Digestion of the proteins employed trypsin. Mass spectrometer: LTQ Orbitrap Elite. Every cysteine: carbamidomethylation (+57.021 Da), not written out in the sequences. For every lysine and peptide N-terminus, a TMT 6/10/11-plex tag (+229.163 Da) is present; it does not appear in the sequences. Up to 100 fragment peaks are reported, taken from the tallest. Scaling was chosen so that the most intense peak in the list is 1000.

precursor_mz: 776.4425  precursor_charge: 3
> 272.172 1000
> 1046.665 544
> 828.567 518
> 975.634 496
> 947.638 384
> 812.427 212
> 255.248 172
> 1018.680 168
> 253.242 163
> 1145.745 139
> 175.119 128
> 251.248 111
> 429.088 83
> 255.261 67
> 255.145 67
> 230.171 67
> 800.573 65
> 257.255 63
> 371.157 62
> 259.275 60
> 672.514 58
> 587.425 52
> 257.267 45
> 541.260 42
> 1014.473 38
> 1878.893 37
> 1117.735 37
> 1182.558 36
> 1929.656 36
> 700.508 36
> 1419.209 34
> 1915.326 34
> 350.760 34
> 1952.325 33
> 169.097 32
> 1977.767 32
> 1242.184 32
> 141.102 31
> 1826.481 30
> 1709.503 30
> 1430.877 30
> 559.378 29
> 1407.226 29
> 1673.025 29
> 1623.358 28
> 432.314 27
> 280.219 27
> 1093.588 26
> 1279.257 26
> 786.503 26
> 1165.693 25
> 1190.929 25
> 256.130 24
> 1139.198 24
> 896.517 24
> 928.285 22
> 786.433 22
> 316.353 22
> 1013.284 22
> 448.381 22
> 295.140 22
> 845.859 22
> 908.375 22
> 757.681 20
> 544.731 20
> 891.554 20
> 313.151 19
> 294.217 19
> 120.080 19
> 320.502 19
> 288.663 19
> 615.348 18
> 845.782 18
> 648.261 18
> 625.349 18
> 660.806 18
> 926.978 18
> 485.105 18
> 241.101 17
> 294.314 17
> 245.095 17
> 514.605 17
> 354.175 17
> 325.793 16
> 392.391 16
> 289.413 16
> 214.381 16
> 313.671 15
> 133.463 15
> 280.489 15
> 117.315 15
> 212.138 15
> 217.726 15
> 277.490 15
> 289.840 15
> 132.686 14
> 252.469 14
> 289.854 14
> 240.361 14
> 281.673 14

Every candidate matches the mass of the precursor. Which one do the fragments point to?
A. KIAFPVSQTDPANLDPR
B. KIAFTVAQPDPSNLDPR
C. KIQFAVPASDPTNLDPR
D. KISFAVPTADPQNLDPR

Final answer: C, KIQFAVPASDPTNLDPR. Matched b and y ions per candidate: 7 for A, 6 for B, 13 for C and 6 for D.

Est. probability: 0.99
Fragment matches:
175.119 → y1 +R
272.172 → y2 +P
812.427 → y7
1014.473 → y9 +SD
1182.558 → y11 +PA
587.425 → b1 +K
294.217 → b1^2
700.508 → b2 +I
350.760 → b2^2
828.567 → b3 +Q
975.634 → b4 +F
1046.665 → b5 +A
1145.745 → b6 +V
255.145 → y2-NH3
672.514 → a2
800.573 → a3
947.638 → a4
1018.680 → a5
141.102 → int(PA-CO)
169.097 → int(PA)
256.130 → int(PAS)
295.140 → int(PTN-H2O)
313.151 → int(PTN)
371.157 → int(PASD)
541.260 → int(PTNLD)
120.080 → imm(F)
230.171 → intact tag